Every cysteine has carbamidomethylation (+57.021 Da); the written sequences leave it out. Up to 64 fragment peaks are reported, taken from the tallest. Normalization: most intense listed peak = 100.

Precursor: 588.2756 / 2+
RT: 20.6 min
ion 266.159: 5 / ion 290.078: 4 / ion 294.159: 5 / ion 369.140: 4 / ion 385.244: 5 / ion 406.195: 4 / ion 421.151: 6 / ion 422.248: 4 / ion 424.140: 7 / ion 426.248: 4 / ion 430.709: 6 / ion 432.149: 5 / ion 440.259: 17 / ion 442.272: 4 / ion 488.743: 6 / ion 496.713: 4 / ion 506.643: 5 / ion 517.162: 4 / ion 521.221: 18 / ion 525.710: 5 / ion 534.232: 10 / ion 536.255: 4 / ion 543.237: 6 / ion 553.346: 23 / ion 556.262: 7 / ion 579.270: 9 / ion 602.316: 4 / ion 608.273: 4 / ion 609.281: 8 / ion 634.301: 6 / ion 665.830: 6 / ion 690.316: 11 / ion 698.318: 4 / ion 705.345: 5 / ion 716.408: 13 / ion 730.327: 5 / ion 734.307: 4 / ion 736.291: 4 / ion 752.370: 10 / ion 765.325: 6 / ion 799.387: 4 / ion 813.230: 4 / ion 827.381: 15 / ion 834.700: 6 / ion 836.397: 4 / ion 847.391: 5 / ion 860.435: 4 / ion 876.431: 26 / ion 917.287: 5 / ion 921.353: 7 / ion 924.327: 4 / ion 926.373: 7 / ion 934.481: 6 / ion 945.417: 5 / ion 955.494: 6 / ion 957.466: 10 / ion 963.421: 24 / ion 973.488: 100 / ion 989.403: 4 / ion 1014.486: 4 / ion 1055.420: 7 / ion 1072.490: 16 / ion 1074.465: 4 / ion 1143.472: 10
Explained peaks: y4 440.259, y5 +I 553.346, y6 +Y 716.408, y7 +C 876.431, y8 +P 973.488, b6 736.291, y2-H2O 266.159, y4-H2O 422.248, p-H2O^2 579.270, int(PCY) 421.151, int(PCYI) 534.232
Best hit: DSPCYIGVHK
Posterior probability: 99%
Modified residues: only the fixed ones | Formula: C51H78N14O16S | Order not fixed by the main ion series: D1-S2, G7-K10

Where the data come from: Digestion enzyme: trypsin. Data were collected on timsTOF Pro.